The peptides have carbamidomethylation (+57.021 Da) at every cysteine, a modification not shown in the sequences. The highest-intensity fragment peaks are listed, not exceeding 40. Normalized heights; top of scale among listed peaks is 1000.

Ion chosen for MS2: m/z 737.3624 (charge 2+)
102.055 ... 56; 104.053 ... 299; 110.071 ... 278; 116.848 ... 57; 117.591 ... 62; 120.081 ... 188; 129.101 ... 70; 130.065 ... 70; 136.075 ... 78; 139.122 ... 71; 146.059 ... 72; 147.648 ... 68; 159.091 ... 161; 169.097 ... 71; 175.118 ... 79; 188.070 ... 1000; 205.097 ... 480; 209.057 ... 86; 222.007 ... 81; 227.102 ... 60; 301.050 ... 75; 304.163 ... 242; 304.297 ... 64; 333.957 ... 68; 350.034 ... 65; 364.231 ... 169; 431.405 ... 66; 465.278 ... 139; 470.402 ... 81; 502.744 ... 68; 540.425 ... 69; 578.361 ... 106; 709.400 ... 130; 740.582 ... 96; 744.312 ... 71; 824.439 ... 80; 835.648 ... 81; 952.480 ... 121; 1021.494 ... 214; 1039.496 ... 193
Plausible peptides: {"LLHTLMNESMVW": "99%"}
Formula: C66H104N16O18S2
Monoisotopic mass: 1472.7156 Da
Explained intensity: 39%
Source protein: Plastocyanin-like domain-containing protein (NITMOv2_3660, A0A0K2GHG0)
Cleavage: one end was not made by the enzyme
Order not shown by the fragments: L1-H3, N7-E8, S9-M10
Fragment annotation:
ion	m/z
y1 +W	205.097
y2 +V	304.163
b3 +LLH	364.231
b4 +T	465.278
b5 +L	578.361
b6 +M	709.400
b8 +NE	952.480
E immonium	102.055
M immonium	104.053
H immonium	110.071
W immonium	159.091

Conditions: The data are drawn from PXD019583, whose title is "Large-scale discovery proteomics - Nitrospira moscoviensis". The analysed material came from Nitrospira moscoviensis. Proteins were digested with trypsin. Analysis was carried out on Q Exactive.